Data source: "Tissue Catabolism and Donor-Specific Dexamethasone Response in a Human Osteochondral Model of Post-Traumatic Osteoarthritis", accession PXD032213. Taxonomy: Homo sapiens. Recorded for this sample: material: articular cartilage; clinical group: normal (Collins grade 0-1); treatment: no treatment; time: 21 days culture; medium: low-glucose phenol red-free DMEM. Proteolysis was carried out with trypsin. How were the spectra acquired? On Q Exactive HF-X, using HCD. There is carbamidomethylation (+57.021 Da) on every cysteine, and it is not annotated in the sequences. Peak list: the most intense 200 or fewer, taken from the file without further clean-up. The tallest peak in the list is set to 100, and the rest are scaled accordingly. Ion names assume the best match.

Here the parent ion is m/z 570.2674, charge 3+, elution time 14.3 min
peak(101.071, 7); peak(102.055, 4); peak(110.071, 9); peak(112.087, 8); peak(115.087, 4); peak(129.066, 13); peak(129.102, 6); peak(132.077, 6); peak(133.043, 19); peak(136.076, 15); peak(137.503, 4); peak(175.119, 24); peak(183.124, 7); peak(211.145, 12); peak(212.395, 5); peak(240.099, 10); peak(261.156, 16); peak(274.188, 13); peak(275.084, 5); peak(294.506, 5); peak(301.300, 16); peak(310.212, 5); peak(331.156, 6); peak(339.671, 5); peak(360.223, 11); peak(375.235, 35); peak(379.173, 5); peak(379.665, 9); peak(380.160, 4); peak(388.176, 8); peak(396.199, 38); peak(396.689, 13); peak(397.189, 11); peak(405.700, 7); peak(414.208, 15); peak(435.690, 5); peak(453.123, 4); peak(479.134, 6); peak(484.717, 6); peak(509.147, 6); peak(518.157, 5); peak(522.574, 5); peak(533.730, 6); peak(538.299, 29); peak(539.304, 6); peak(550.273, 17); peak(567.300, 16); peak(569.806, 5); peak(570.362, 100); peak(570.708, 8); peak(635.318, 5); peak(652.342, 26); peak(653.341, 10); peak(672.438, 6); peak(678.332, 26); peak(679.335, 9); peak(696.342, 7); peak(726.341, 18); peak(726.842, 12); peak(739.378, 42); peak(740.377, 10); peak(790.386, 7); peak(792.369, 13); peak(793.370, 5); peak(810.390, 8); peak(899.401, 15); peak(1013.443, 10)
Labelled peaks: y1 175.119; y2 274.188; y3 375.235; y4 538.299; y5 652.342; y6 739.378; y7 899.401; y8 1013.443; y12++ 726.341; y13++ 790.386; b3 414.208; b6 696.342; b7 810.390; b7++ 405.700; y5-NH3 635.318; b2-H2O 240.099; b3-H2O 396.199; b5-H2O 550.273; b6-H2O 678.332; b6-H2O++ 339.671; b7-H2O 792.369; b7-H2O++ 396.689; a1 102.055; immonium Q 101.071; immonium R-NH3 112.087; immonium C(cam) 133.043; immonium Y 136.076; b7-H2O++ M+1 397.189; y4 M+1 539.304; y5 M+1 653.341; b6-H2O M+1 679.335; y12++ M+1 726.842; y6 M+1 740.377; b7-H2O M+1 793.370
Best hit: EQRPGQNCSNYTVR
P(correct): 0.99
Other candidates: -
Error: +3.3 ppm; Share of listed intensity explained: 60%; Cleavages seen: 11 of 13; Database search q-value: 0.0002; From protein: Cartilage intermediate layer protein 1 (CILP, O75339)